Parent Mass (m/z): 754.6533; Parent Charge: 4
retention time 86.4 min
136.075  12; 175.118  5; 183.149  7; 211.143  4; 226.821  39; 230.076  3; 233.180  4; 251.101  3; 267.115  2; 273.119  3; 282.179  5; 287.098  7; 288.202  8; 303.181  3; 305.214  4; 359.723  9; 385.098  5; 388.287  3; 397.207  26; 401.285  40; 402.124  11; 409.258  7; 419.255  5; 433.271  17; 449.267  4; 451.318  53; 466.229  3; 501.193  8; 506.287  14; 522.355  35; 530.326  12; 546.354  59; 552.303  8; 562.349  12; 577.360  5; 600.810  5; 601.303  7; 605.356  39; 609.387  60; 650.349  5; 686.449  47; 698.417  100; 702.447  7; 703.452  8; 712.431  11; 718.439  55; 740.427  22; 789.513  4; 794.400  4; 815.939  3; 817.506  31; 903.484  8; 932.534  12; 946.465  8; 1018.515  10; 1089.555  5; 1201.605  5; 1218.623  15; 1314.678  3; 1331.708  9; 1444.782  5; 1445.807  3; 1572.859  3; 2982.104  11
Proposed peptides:
1. [TMTpro]-NSVLVDNGDLIQGSPLADYMSAK[TMTpro], 99%
Modifications: a TMTpro tag on the N-terminus and a TMTpro tag on K23
Chemical formula: C119[13C]14H217N29[15N]4O43S
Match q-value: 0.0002
Residues the ladder does not order: N7-D9, G13-S14, P15-L16
Peaks accounted for:
| m/z | ion |
|---|---|
| 609.39 | y3 |
| 718.44 | b4 |
| 451.32 | y1 |
| 605.36 | b3 |
| 522.36 | y2 |
| 817.51 | b5 |
| 397.21 | int PLAD |
| 740.43 | y4 |
| 1218.62 | b9 |
| 506.29 | b2 |
| 136.08 | immonium Y |
| 932.53 | b6 |
| 402.12 | int DNGD |
| 1018.52 | y6 |
| 1331.71 | b10 |
| 903.48 | y5 |
| 183.15 | int PL-CO |
| 287.10 | int DNG |
| 1089.56 | y7 |
| 1444.78 | b11 |
| 282.18 | int PLA |
| 650.35 | y9(2+) |
| 419.26 | b1 |
| 1201.61 | b9-NH3 |
| 577.36 | a3 |
| 211.14 | int PL |
| 305.21 | whole tag |
| 789.51 | a5 |
| 1572.86 | b12 |
| 230.08 | int DN |
| 273.12 | int QGS |
| 1314.68 | b10-NH3 |

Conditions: Cleavage enzyme: trypsin. Mass spectrometer used: Orbitrap Fusion Lumos.